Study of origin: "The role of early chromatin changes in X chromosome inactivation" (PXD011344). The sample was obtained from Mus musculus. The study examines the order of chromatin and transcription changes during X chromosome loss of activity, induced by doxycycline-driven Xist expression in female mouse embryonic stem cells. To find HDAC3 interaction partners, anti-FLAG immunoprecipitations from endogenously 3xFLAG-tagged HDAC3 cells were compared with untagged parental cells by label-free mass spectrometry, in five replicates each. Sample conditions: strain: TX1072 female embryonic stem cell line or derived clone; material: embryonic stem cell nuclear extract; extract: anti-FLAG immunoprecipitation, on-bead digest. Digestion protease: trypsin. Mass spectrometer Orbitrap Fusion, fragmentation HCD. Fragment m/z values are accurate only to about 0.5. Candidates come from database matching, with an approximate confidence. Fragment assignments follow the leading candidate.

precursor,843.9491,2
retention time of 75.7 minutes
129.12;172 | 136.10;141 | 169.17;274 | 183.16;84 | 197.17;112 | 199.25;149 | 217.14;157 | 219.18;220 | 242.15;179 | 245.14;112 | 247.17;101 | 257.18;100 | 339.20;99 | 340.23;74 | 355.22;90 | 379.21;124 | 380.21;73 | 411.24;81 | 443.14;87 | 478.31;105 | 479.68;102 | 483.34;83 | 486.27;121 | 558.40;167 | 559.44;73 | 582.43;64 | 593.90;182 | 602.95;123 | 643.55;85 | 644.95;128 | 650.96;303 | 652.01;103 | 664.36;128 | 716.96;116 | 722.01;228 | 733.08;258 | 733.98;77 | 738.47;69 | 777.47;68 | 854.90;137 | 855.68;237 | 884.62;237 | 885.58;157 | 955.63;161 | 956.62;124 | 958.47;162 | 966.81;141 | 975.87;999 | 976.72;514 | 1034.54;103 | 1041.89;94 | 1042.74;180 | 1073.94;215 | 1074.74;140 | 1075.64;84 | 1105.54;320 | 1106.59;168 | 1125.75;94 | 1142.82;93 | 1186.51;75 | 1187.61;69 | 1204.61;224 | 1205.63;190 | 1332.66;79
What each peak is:
129.12: y1-H2O
199.25: a2
355.22: b3
379.21: y3
478.31: y4
483.34: b4
582.43: b5
602.95: y10 2+
664.36: y5
777.47: y6
1034.54: y8
1105.54: y9
1106.59: y9 M+1
1186.51: y10-H2O
1204.61: y10
1205.63: y10 M+1
1332.66: y11
Possible identities:
#1 LIQQVAQEIWVCEK	99%
Molecular formula: C76H123N19O22S
Monoisotopic mass: 1685.8811 Da
Mass error: +1.5 ppm
Cleavages seen: 8 of 13
Stretches of unproven order: L1-Q3, Q7-E8, C12-K14